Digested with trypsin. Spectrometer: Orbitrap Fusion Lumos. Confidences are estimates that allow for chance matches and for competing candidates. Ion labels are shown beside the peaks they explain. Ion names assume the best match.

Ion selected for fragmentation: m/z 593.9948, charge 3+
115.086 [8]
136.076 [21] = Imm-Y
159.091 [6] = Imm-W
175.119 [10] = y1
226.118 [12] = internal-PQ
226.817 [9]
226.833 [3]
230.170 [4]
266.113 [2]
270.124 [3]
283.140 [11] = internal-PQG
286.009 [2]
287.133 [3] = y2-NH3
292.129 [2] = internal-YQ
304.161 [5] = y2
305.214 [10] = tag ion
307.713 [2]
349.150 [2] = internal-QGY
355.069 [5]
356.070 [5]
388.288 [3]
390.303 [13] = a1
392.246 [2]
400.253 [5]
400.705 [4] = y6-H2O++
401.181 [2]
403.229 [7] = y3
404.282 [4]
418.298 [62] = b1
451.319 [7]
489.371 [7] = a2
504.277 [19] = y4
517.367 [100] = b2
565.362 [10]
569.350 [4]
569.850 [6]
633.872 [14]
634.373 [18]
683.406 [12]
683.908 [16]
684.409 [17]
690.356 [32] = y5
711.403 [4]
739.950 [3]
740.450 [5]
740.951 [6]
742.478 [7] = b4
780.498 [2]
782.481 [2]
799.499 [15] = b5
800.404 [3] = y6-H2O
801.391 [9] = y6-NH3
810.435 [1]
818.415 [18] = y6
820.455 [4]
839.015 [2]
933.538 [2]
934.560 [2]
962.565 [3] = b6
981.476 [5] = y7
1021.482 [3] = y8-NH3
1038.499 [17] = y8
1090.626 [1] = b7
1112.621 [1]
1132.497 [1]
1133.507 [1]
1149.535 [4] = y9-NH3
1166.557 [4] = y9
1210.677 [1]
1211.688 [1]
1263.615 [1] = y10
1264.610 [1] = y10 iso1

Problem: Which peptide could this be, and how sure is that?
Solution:
1. [TMTpro]-IVPQGYQWTVER, probability 99%

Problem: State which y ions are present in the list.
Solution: y1, y2, y3, y4, y5, y6, y7, y8, y9 and y10.

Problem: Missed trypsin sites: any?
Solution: It has none.